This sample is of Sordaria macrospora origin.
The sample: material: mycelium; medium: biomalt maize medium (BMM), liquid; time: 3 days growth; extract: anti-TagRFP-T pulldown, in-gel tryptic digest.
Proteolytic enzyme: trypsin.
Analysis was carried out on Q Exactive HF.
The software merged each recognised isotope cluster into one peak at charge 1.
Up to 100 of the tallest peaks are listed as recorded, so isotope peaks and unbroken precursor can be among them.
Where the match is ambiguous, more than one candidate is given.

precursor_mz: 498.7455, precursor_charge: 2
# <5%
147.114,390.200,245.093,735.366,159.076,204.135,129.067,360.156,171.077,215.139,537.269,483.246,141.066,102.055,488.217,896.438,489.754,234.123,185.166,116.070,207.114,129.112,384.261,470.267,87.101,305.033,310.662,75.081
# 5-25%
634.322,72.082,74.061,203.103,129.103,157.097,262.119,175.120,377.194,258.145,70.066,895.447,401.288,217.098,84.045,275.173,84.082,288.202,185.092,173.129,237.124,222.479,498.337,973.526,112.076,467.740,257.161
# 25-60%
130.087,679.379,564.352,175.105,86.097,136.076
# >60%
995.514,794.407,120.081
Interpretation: FNTPFDQK (very likely)
Chemical formula: C46H65N11O14
Mass error: +5.2 ppm
From protein: GH16 domain-containing protein (SMACR_09536, A0A8S8ZFP8)
Residues: 392-399
Organism: Sordaria macrospora
Fragment annotation: 147.114: y1 +K, 275.173: y2 +Q, 390.200: y3 +D, 537.269: y4 +F, 634.322: y5 +P, 735.366: y6 +T, 262.119: b2 +FN, 129.103: y1-H2O, 130.087: y1-NH3, 257.161: y2-H2O, 258.145: y2-NH3, 245.093: b2-NH3, 234.123: a2, 360.156: internal-PFD, 488.217: internal-PFDQ, 70.066: immonium P, 74.061: immonium T, 84.045: immonium Q-NH3, 84.082: immonium K-NH3, 120.081: immonium F